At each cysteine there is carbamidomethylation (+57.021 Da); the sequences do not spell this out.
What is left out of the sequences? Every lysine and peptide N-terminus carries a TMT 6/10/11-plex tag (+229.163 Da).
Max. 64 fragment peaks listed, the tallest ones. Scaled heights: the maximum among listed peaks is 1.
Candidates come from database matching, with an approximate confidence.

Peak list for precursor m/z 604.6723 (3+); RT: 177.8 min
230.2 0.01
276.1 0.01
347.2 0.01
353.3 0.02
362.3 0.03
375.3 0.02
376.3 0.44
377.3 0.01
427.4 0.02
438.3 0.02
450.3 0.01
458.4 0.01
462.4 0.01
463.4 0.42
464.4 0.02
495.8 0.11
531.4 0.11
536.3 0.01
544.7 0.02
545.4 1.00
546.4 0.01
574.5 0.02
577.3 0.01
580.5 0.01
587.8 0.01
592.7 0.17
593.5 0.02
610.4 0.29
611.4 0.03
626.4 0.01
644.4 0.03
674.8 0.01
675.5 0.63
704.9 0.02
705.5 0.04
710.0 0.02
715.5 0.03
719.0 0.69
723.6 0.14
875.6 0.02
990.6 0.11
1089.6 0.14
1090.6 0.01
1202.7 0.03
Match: LDSVACDVLFSK 99%
Modified residues: only the fixed ones; Calculated monoisotopic mass: 1810.9905 Da; Intensity explained: 87%; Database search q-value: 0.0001; Taxon: Homo sapiens; Observed mass: 1810.995 Da; Order taken from the database: L1-V4
Annotated peaks:
ion	m/z
y4^2	362.3
y1	376.3
y1 M+1	377.3
y2	463.4
y2 M+1	464.4
b7^2	495.8
b3 or b8^2	545.4
y3	610.4
y3 M+1	611.4
b4	644.4
b10^2	675.5
y4-H2O	705.5
b5	715.5
b11^2	719.0
y4	723.6
b6	875.6
b7	990.6
b8	1089.6
b8 M+1	1090.6
b9	1202.7

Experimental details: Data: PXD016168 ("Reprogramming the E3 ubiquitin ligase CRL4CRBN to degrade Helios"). The sample derives from Homo sapiens. Sample conditions: run type: fraction series; strain: Jurkat; material: cells; health: T-cell acute lymphoblastic leukemia cell line; time: 4 hours; tmt channels: vehicle (DMSO) x3, ALV1 1 µM, ALV2 1 µM; fraction: 11. Digested with trypsin. Acquisition: CID on Orbitrap Fusion Lumos. The fragment scans are low resolution (about ±0.5 m/z).